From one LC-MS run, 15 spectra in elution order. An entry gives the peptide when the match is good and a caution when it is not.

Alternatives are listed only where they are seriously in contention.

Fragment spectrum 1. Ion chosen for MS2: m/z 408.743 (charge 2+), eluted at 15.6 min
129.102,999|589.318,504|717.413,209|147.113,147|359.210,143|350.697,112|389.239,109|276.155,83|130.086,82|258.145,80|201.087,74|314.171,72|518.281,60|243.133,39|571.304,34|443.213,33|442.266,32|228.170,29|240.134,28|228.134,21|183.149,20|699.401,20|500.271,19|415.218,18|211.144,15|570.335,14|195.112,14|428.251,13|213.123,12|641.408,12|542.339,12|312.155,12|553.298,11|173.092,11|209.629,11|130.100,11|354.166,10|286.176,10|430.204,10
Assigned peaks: 129.102 y1-H2O, 130.086 y1-NH3, 147.113 y1, 173.092 internal AE-CO, 201.087 internal AE, 211.144 b2-NH3, 228.170 b2, 243.133 internal EL, 258.145 y2-H2O, 276.155 y2, 314.171 internal AEL, 350.697 y6-NH3^2+, 359.210 y6^2+, 389.239 y3, 428.251 b4, 442.266 internal KAEL, 443.213 internal AELE, 500.271 y4-H2O, 518.281 y4, 571.304 y5-H2O, 589.318 y5, 699.401 y6-H2O, 717.413 y6
Match: VKAELEK 0.90 or VKAEIEK 0.10
These differ only by I and L, which have the same mass.
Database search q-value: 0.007

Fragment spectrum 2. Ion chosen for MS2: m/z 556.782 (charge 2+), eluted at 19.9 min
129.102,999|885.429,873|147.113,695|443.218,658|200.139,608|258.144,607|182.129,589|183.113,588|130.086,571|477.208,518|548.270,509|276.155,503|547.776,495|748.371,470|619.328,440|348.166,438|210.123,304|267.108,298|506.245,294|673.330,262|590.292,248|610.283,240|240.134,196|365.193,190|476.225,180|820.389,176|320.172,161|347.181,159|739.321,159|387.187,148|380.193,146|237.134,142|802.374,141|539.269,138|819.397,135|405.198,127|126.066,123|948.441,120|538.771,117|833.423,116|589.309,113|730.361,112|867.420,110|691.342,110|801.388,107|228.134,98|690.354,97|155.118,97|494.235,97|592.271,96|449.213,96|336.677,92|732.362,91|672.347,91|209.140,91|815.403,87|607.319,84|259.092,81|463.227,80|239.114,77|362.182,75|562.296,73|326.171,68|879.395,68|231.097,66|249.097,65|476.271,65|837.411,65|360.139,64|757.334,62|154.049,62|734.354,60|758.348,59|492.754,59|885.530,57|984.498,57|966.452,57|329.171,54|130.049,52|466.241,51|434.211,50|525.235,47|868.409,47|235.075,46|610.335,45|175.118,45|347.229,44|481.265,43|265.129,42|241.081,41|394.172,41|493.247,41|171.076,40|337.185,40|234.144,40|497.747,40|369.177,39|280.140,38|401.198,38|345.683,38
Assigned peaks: 129.102 y1-H2O, 130.086 y1-NH3, 147.113 y1, 200.139 a2, 209.140 internal VH-CO, 210.123 b2-H2O, 228.134 b2, 231.097 internal TE, 237.134 internal VH, 239.114 internal HE-CO, 241.081 internal EE-H2O, 249.097 internal HE-H2O, 258.144 y2-H2O, 259.092 internal EE, 267.108 internal HE, 276.155 y2, 345.683 b6-H2O^2+, 347.181 b3-H2O, 348.166 b3-NH3, 360.139 internal TEE, 362.182 internal HEL-H2O, 365.193 b3, 380.193 internal HEL, 387.187 y3-H2O, 405.198 y3, 434.211 y7-H2O^2+, 443.218 y7^2+, 466.241 a4, 476.225 b4-H2O, 477.208 b4-NH3, 492.754 y8^2+, 494.235 b4, 506.245 y4, 547.776 precursor-H2O^2+, 548.270 precursor-NH3^2+, 589.309 b5-H2O, 590.292 b5-NH3, 607.319 b5, 619.328 y5, 690.354 b6-H2O, 691.342 b6-NH3, 730.361 y6-H2O, 748.371 y6, 819.397 b7-H2O, 820.389 b7-NH3, 837.411 b7, 867.420 y7-H2O, 868.409 y7-NH3, 885.429 y7, 948.441 b8-H2O, 966.452 b8, 984.498 y8
Match: QVHELTEEK 0.99
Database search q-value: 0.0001

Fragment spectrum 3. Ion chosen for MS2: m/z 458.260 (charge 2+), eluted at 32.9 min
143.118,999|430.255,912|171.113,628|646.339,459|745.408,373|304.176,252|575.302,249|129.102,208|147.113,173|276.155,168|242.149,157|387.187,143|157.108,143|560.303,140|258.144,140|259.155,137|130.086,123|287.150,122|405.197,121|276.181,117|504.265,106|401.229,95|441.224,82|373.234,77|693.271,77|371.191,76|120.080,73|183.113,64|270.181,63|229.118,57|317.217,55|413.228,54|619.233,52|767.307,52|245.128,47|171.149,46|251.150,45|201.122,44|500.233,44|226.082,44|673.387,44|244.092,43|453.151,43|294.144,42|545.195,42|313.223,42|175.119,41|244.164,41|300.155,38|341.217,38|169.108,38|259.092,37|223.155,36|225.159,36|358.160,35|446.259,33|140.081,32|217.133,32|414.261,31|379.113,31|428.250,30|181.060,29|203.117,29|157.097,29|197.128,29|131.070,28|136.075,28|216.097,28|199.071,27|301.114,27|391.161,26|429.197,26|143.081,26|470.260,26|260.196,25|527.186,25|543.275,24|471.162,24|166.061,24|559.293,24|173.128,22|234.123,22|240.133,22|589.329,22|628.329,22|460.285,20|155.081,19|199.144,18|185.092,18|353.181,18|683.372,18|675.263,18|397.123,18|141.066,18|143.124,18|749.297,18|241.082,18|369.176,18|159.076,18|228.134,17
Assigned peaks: -
Match: unknown

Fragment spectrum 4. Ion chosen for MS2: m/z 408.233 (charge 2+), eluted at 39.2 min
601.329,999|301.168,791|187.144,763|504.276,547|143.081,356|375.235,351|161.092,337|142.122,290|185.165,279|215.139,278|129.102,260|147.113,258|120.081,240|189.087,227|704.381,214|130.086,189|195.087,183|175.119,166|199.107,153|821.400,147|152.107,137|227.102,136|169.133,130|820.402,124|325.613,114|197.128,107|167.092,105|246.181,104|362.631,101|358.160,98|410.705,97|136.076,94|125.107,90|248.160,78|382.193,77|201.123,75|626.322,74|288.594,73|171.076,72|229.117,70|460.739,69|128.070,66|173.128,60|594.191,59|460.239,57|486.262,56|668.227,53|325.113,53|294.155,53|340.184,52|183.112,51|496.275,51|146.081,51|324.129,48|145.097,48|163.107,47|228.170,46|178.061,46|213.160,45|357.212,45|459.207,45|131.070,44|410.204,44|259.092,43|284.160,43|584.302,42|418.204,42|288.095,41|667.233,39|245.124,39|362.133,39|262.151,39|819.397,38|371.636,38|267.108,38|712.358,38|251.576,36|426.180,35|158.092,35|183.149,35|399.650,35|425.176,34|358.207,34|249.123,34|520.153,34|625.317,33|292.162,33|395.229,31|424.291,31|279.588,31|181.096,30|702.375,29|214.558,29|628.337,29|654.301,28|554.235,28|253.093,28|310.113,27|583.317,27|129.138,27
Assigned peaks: 158.092 y1-NH3, 175.119 y1, 187.144 a2, 197.128 b2-H2O, 215.139 b2, 245.124 y2-NH3, 262.151 y2, 292.162 y5-H2O^2+, 301.168 y5^2+, 340.184 internal PEL, 358.207 y3-NH3, 375.235 y3, 486.262 y4-H2O, 504.276 y4, 583.317 y5-H2O, 584.302 y5-NH3, 601.329 y5, 702.375 y6
Match: LTPELSR 0.95
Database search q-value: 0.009

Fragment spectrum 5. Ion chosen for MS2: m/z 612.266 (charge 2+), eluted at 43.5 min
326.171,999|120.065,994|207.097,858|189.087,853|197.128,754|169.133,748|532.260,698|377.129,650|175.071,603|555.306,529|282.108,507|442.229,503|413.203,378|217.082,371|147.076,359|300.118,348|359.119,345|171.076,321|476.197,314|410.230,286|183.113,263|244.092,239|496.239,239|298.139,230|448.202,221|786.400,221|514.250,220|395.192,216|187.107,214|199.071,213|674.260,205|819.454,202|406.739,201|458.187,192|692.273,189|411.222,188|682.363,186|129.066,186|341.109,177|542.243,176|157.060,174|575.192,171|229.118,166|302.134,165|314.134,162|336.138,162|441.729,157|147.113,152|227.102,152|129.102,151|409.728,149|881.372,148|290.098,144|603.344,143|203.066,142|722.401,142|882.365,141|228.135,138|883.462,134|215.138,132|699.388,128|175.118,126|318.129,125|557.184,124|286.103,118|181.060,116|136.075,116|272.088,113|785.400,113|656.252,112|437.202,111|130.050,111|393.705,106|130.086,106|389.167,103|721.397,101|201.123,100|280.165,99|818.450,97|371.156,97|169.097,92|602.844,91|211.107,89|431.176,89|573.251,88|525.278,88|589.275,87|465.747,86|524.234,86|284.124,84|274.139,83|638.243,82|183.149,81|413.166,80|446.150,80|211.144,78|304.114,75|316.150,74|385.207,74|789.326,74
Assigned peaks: 120.065 y1, 147.076 a2, 157.060 b2-H2O, 175.071 b2, 189.087 y2-H2O, 207.097 y2, 244.092 b3-H2O, 272.088 internal SSD-H2O, 284.124 internal SDV-H2O, 290.098 internal SSD, 298.139 internal VSE-H2O, 302.134 internal SDV, 314.134 internal SEP, 316.150 internal VSE, 318.129 y3-H2O, 326.171 internal EPV, 336.138 y3, 359.119 b4-H2O, 377.129 b4, 389.167 internal SSDV, 413.203 internal VSEP, 431.176 internal DVSE, 448.202 a5, 458.187 b5-H2O, 476.197 b5, 514.250 y5-H2O, 532.260 y5, 674.260 b7-H2O, 692.273 b7, 789.326 b8
Match: SSSDVSEPVEST 0.99
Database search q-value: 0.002

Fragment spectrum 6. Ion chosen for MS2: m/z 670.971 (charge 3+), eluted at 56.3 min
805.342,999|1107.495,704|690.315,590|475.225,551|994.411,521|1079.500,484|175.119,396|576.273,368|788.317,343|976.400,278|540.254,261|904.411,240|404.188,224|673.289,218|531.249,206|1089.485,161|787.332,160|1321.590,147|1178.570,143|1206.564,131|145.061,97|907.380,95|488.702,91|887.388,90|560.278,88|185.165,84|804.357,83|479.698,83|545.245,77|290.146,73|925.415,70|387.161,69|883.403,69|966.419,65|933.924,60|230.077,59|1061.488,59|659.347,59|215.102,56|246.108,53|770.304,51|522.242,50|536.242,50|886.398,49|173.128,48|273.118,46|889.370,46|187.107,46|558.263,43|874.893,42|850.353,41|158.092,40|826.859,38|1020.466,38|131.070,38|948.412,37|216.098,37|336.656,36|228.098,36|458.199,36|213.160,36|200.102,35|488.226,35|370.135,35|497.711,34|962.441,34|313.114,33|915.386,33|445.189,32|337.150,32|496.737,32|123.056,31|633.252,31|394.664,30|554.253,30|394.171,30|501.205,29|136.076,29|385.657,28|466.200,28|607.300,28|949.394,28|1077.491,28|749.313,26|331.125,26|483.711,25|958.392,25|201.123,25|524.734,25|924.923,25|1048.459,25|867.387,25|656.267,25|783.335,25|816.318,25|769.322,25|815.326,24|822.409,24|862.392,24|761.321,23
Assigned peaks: -
Match: unknown

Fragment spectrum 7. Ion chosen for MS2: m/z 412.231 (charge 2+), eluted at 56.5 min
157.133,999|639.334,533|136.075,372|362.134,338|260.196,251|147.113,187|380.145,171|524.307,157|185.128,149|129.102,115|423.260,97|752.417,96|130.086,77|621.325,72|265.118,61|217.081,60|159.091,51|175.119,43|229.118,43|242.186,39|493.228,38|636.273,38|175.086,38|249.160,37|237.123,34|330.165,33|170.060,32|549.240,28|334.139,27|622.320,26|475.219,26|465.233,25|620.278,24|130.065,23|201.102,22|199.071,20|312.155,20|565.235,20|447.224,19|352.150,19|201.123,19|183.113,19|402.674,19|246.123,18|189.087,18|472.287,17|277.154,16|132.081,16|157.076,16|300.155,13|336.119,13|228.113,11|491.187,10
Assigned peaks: 129.102 y1-H2O, 130.086 y1-NH3, 136.075 Imm-Y, 147.113 y1, 157.133 a2, 185.128 b2, 189.087 internal DT-CO, 199.071 internal DT-H2O, 201.123 internal LD-CO, 217.081 internal DT, 229.118 internal LD, 237.123 internal TY-CO, 242.186 y2-H2O, 249.160 internal YL-CO, 260.196 y2, 265.118 internal TY, 277.154 internal YL, 300.155 b3, 312.155 internal LDT-H2O, 330.165 internal LDT, 362.134 internal DTY-H2O, 380.145 internal DTY, 423.260 y3, 493.228 internal LDTY, 524.307 y4, 621.325 y5-H2O, 639.334 y5, 752.417 y6
Match: ALDTYLK 0.95
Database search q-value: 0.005

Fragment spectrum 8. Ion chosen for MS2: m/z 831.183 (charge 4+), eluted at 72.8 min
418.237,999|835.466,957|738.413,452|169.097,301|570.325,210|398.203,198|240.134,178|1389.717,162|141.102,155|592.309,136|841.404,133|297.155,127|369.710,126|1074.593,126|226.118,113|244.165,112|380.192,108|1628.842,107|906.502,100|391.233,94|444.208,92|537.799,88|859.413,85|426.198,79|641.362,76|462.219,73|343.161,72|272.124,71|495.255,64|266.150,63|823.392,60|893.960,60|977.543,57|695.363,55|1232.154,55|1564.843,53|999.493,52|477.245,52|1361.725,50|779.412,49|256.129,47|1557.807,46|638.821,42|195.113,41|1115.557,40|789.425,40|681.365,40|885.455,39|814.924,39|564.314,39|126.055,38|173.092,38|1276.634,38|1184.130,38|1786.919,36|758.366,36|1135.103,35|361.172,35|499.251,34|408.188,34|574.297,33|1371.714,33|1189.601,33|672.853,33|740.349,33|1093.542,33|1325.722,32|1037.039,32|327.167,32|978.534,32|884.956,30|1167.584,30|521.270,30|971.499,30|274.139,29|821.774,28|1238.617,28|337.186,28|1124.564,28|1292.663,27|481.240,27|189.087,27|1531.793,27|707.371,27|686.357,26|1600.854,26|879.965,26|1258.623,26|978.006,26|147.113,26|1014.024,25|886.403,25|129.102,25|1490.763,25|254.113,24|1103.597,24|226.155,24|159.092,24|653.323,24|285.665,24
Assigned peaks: 129.102 y1-H2O, 141.102 internal PA-CO, 147.113 y1, 169.097 internal PA, 173.092 internal TA, 189.087 b2, 195.113 internal PP, 226.118 internal PQ, 226.155 y2-H2O, 240.134 internal PAA, 244.165 y2, 256.129 internal PAS, 266.150 internal APP, 272.124 b3-H2O, 274.139 internal TTA, 285.665 y6^2+, 297.155 internal PQA, 327.167 internal TPQ, 337.186 internal PAAP, 343.161 b4-H2O, 361.172 b4, 369.710 y8^2+, 391.233 internal PPPV, 398.203 internal ATPQ, 418.237 y9^2+, 444.208 b5-H2O, 462.219 b5, 495.255 internal PQATP, 521.270 internal PPAPAS, 537.799 y12^2+, 570.325 y6, 592.309 internal PQATPP, 641.362 y7, 738.413 y8, 740.349 b8-H2O, 758.366 b8, 789.425 y24^3+, 821.774 y25^3+, 835.466 y9, 841.404 b9-H2O, 859.413 b9, 906.502 y10, 977.543 y11, 1037.039 y21^2+, 1074.593 y12, 1115.557 b22-H2O^2+, 1124.564 b22^2+, 1135.103 y23^2+, 1232.154 y25^2+, 1292.663 b26^2+, 1371.714 y15-H2O
Match: STTATPQATPPPVPSRPM(ox)VDSLPAAPPAPASAPK 0.99
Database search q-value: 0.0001
Taxon: Marchantia polymorpha

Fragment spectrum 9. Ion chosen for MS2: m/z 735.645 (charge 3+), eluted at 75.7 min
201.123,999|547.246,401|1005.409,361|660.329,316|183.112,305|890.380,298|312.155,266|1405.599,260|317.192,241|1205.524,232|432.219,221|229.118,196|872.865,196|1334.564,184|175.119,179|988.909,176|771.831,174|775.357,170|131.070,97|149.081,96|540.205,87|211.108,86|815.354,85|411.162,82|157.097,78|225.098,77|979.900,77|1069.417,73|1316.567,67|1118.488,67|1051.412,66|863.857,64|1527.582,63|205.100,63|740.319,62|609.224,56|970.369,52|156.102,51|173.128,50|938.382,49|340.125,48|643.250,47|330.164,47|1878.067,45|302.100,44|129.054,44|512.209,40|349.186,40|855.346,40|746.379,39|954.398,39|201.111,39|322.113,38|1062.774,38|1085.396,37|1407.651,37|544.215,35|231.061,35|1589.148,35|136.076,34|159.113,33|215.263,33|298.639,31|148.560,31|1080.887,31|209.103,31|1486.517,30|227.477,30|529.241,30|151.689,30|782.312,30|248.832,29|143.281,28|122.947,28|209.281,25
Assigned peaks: -
Match: unassigned

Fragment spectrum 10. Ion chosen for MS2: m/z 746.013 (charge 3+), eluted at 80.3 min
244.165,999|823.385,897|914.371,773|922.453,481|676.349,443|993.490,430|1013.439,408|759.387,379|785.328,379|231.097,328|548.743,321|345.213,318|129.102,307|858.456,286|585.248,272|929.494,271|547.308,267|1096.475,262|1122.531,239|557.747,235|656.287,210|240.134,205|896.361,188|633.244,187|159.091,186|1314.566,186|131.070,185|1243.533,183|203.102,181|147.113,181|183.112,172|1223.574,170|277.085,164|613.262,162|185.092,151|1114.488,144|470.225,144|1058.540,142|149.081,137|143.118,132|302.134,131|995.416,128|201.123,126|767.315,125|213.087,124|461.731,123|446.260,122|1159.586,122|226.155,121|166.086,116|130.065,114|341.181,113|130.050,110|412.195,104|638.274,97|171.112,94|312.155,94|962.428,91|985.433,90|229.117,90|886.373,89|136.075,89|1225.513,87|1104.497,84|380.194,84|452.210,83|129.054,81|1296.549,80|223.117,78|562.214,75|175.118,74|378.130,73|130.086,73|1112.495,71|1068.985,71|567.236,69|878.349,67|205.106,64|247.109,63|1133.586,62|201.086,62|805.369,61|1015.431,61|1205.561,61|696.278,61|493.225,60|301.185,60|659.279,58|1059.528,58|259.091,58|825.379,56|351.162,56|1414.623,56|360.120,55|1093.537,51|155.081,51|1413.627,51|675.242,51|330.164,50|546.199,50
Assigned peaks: 129.102 y1-H2O, 130.086 y1-NH3, 143.118 internal AV-CO, 147.113 y1, 171.112 internal AV, 183.112 internal VT-H2O, 185.092 internal TT-H2O, 201.086 internal AE, 201.123 internal VT, 203.102 internal TT, 213.087 internal TE-H2O, 226.155 y2-H2O, 229.117 internal EV, 231.097 internal TE, 240.134 b2, 244.165 y2, 247.109 internal VM(ox), 259.091 internal EE, 277.085 internal M(ox)E, 302.134 internal TEA, 330.164 y6-NH3^2+, 341.181 b3, 345.213 y3, 360.120 internal M(ox)ET-H2O, 378.130 internal M(ox)ET, 380.194 y7-CH4SO^2+, 412.195 y7^2+, 446.260 y4, 452.210 b4-H2O, 461.731 y8^2+, 470.225 b4, 547.308 y5, 548.743 b10-H2O^2+, 557.747 b10^2+, 567.236 b5-H2O, 585.248 b5, 613.262 b11-H2O^2+, 638.274 b6-H2O, 656.287 b6, 676.349 y6, 759.387 y7-CH4SO, 767.315 b7-H2O, 785.328 b7, 805.369 y7-H2O, 823.385 y7, 858.456 y8-CH4SO, 886.373 a8, 896.361 b8-H2O, 914.371 b8, 922.453 y8, 929.494 y9-CH4SO, 993.490 y9, 1013.439 b9, 1058.540 y10-CH4SO, 1096.475 b10-H2O, 1114.488 b10, 1122.531 y10, 1159.586 y11-CH4SO, 1205.561 y11-H2O, 1223.574 y11, 1225.513 b11-H2O, 1243.533 b11, 1296.549 b12-H2O, 1314.566 b12, 1413.627 b13, 1414.623 b13 13C
Match: (pyro)-QKTEDAEEVTEAVM(ox)ETTTPK 0.90
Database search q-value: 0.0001
Taxon: Marchantia polymorpha

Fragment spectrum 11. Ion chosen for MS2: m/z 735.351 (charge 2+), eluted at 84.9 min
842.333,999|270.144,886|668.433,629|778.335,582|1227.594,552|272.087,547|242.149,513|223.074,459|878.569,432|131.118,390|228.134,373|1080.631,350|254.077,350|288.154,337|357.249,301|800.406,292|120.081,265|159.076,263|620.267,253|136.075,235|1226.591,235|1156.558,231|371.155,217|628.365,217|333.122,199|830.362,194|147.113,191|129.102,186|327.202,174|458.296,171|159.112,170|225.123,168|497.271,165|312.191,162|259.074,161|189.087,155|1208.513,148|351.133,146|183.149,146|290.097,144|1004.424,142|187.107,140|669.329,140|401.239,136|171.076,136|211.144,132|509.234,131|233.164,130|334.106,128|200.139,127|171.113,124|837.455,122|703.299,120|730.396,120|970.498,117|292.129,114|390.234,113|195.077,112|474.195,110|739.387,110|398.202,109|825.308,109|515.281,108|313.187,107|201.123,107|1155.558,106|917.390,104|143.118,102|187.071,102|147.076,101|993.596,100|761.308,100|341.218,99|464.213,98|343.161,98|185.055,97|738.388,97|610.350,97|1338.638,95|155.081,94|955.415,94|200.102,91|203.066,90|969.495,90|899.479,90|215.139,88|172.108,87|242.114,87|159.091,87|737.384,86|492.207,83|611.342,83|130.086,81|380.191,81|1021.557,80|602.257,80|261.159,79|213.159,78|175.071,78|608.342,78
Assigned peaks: 136.075 Imm-Y, 159.076 y2-CH4SO, 171.076 b2-H2O, 189.087 b2, 223.074 y2, 242.114 internal PGS, 270.144 b3-H2O, 288.154 b3, 327.202 internal VIN, 333.122 y3-H2O, 334.106 y3-NH3, 341.218 internal INL, 351.133 y3, 401.239 b4, 492.207 internal PGSSY, 497.271 b5-H2O, 515.281 b5, 610.350 b6-H2O, 611.342 b6-NH3, 620.267 internal PGSSYQ, 628.365 b6, 778.335 y8-CH4SO, 825.308 y8-NH3, 842.333 y8, 955.415 y9
Match: STVINLPGSSYQM(ox)G 0.90
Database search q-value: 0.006
Taxon: Marchantia polymorpha

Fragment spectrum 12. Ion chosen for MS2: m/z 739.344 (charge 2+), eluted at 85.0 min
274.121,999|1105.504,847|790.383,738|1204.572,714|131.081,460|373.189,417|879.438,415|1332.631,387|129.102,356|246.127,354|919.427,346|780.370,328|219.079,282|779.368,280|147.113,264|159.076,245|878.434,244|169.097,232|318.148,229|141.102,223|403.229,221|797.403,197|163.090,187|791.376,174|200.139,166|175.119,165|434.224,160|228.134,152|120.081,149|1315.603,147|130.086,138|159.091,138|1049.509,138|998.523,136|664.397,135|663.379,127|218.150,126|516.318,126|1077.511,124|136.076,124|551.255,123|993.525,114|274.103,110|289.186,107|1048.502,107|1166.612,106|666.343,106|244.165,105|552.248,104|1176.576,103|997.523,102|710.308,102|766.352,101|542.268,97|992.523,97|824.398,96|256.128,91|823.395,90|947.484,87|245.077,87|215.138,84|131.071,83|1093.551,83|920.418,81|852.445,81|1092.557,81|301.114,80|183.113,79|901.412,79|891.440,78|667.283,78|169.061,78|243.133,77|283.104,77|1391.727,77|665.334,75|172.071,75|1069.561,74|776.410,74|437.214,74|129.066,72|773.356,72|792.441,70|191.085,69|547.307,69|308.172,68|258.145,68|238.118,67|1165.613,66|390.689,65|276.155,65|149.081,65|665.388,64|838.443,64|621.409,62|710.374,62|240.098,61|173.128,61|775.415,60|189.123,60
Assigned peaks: -
Match: unknown
Part of the spectrum fits: SADEAVHIGPAPASLSYLSAEK (3+), giving 147.113 y1, 159.076 b2, 274.103 b3, 276.155 y2, 434.224 y4, 547.307 y5, 710.308 b7, 710.374 y6, 797.403 y7, 823.395 b8, 997.523 y9, 1048.502 b11, 1165.613 y11

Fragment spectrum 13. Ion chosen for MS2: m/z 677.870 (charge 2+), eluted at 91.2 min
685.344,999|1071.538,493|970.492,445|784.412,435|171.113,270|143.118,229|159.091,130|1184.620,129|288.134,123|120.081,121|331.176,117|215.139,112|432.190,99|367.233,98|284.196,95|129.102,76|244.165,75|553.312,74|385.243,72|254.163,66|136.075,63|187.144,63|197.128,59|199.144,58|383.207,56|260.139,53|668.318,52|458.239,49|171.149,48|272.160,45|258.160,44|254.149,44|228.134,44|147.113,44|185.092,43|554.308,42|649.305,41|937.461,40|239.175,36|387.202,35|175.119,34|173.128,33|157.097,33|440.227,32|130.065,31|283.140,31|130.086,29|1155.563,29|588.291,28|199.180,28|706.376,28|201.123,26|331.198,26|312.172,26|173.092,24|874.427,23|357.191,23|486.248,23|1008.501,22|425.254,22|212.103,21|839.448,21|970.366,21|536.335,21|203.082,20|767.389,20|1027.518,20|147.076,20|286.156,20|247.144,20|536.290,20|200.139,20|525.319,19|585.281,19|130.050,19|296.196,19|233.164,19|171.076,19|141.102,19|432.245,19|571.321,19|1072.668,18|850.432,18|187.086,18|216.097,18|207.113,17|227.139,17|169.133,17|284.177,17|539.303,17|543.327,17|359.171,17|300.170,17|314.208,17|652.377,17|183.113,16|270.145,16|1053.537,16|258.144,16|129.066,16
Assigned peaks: -
Match: no confident match

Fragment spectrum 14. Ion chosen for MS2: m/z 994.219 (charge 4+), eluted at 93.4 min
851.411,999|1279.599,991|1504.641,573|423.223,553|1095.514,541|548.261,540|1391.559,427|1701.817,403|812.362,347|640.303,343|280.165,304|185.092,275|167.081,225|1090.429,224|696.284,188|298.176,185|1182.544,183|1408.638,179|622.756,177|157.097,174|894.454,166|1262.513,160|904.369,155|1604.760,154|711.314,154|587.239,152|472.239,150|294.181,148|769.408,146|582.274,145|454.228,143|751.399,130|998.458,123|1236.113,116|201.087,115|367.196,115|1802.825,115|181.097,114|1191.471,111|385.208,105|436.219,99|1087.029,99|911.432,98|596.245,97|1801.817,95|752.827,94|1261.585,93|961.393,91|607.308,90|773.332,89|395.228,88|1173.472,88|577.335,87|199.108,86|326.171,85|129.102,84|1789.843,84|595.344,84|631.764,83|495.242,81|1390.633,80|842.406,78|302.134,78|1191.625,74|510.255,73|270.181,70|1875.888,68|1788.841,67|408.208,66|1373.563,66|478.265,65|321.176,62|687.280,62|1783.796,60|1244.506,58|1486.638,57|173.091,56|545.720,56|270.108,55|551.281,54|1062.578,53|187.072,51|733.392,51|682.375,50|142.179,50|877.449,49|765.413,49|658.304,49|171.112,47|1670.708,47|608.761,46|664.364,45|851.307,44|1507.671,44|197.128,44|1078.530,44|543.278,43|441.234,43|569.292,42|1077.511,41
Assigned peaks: 129.102 y1-H2O, 157.097 internal PS-CO, 167.081 internal PS-H2O, 171.112 internal PT-CO, 173.091 internal TA, 181.097 internal PT-H2O, 185.092 internal PS, 187.072 internal AD, 197.128 internal PV, 199.108 internal PT, 201.087 internal EA, 280.165 internal LPS-H2O, 294.181 internal PPV, 298.176 internal LPS, 302.134 internal ETA, 321.176 y3, 326.171 b3-NH3, 385.208 internal PTVS, 395.228 internal PSLP, 408.208 y4, 423.223 internal PPVE, 454.228 b4-H2O, 472.239 b4, 495.242 y5, 510.255 internal PVEPS, 543.278 b5, 545.720 b10^2+, 548.261 y11^2+, 569.292 internal PTVSSP, 582.274 y6, 587.239 b11-H2O^2+, 595.344 internal PSLPTV, 596.245 b11^2+, 607.308 internal PPVEPS, 622.756 b12-H2O^2+, 631.764 b12^2+, 640.303 y13^2+, 658.304 b6, 687.280 b13-H2O^2+, 696.284 b13^2+, 711.314 y7, 752.827 b14^2+, 773.332 b7, 812.362 y8, 842.406 y17-H2O^2+, 851.411 y17^2+, 904.369 b8, 911.432 y9, 961.393 b9, 998.458 y10, 1077.511 y11-H2O, 1087.029 y22^2+, 1090.429 b10, 1095.514 y11, 1173.472 b11-H2O, 1182.544 y12, 1191.471 b11, 1244.506 b12-H2O, 1261.585 y13-H2O, 1262.513 b12, 1279.599 y13, 1373.563 b13-H2O, 1390.633 y14-H2O, 1391.559 b13, 1408.638 y14, 1486.638 b14-H2O, 1504.641 b14, 1604.760 y16, 1670.708 b16-H2O, 1701.817 y17, 1783.796 b17-H2O, 1788.841 y18, 1789.843 y18 13C, 1801.817 b17, 1802.825 b17 13C, 1875.888 y19
Match: KDVEADDMGETAELPSLPTVSSPPVEPSPSVTESSSSSK 0.99
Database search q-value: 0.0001

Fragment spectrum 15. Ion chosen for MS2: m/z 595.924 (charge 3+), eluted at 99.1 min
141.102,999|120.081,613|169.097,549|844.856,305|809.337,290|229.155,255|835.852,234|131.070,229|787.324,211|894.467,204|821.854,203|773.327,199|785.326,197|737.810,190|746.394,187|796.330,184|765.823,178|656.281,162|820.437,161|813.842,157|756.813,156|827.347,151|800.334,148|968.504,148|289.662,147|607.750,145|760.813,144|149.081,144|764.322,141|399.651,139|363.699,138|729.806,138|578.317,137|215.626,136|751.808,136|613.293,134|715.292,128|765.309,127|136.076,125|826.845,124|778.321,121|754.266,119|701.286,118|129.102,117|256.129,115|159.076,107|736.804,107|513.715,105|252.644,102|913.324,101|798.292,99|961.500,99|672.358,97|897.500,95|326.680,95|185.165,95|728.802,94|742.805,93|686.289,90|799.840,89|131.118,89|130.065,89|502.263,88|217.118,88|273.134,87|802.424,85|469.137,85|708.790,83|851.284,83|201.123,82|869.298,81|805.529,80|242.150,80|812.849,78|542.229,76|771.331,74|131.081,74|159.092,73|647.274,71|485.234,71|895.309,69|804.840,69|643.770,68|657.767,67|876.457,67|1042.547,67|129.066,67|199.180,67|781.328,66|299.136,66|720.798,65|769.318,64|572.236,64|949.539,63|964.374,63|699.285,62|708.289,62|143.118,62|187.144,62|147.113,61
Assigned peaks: -
Match: not identified

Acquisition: The sample was obtained from Marchantia polymorpha. Proteins were subjected to digestion with trypsin. Instrument used: Orbitrap Exploris 480. Fragmentation used: HCD.